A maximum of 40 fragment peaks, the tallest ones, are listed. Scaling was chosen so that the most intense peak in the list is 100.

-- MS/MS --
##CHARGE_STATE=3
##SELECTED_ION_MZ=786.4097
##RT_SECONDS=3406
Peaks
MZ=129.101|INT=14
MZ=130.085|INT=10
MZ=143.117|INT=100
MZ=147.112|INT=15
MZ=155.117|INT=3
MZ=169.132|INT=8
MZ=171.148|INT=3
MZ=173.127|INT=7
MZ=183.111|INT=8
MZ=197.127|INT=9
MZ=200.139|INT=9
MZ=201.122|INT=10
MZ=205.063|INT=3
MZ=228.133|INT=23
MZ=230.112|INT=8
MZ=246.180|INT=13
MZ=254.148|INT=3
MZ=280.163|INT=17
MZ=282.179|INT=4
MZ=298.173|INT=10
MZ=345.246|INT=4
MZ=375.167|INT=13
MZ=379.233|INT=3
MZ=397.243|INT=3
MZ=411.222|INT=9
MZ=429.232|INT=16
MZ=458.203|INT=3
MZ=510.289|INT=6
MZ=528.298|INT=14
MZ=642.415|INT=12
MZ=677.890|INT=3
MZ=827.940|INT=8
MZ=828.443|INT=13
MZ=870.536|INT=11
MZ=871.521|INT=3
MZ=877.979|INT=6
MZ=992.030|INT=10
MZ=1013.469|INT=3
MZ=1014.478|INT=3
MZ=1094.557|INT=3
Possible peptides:
1. (+57.02)-LGM(+15.99)TQVWDENNRVVPVTVVK, probability 0.40
Ion assignments:
- 143.117: a1
- 228.133: b2
- 280.163: internal-PVT-18
- 147.112: y1
- 129.101: y1-18
- 246.180: y2
- 828.443: y14^2 isotope
- 375.167: b3
- 642.415: y6
- 298.173: internal-PVT
- 130.085: y1-17
- 992.030: y17^2
- 201.122: internal-VT
- 200.139: a2
- 197.127: internal-VP
- 169.132: internal-VP-28
- 827.940: y14^2
- 183.111: internal-VT-18
- 230.112: internal-TQ
- 173.127: y3^2
- 345.246: y3
- 458.203: b4-18
- 397.243: internal-VPVT
- 205.063: internal-GM(+15.99)

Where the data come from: The material is from Streptomyces coelicolor A3(2). Proteolytic enzyme: trypsin. Acquired on Q Exactive with HCD.